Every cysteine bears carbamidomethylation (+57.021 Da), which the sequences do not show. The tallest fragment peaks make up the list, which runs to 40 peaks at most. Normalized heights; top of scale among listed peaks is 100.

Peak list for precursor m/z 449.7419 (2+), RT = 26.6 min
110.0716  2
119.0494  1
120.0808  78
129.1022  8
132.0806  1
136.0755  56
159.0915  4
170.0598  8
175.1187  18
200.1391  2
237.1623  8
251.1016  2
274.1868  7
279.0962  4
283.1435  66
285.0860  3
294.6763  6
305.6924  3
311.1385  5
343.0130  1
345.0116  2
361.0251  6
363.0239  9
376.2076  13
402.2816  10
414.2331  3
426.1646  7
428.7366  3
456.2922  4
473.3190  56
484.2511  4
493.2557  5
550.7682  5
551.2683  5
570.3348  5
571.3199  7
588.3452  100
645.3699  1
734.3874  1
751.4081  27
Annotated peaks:
mz,ion
588.35,y5
120.08,imm F
283.14,a2
136.08,imm Y
473.32,y4
751.41,y6
175.12,y1
376.21,y6^2
402.28,y3
237.16,y4^2
274.19,y2
571.32,y5-17
426.16,b3
294.68,y5^2
311.14,b2
570.33,y5-18
456.29,y4-17
279.10,int. YD
414.23,int. DAKV
251.10,int. YD-28
200.14,int. AK
734.39,y6-17
Best candidate: FYDAKVR, 99%
Modified residues: none
Calculated monoisotopic mass: 897.4709 Da
Cleavages seen: 6 of 6
Neutral mass: 897.469 Da

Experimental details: The sample under study is from Homo sapiens. The enzyme used for digestion was trypsin. Note that fragmentation was by HCD.